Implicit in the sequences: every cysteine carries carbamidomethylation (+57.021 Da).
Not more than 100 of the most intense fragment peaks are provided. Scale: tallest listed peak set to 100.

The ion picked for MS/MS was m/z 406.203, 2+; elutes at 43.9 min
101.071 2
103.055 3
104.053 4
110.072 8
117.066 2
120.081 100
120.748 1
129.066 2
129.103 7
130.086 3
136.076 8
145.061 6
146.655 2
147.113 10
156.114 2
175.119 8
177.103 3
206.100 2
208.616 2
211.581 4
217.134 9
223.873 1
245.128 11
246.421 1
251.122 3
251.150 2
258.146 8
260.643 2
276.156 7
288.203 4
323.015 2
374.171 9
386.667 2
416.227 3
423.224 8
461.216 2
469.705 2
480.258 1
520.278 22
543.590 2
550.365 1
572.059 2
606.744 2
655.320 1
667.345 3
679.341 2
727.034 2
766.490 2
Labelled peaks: {"a2": 117.066, "Imm-F": 120.081, "y1-H2O": 129.103, "y1-NH3": 130.086, "b2": 145.061, "y1": 147.113, "internal FP-CO": 217.134, "internal FP": 245.128, "y2-H2O": 258.146, "y4++": 260.643, "y2": 276.156, "internal PFE": 374.171, "y3": 423.224, "y4": 520.278, "y5": 667.345}
Proposed sequence: SGFPFEK (very strong)
Modified residues: none; Elemental formula: C39H54N8O11; Backbone bonds with an ion: 5 of 6; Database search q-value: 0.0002; Source protein: Protein DEK (DEK, P35659); Species: Homo sapiens; Measured neutral mass: 810.391 Da; Residues whose order the peaks leave open: S1-G2

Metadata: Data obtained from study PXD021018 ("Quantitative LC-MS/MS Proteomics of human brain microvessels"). The biological material was derived from Homo sapiens. Sample conditions: material: brain microvessels; extract: tryptic peptides (FASP). The protease here was trypsin. The instrument was Q Exactive HF, and the fragmentation method was HCD.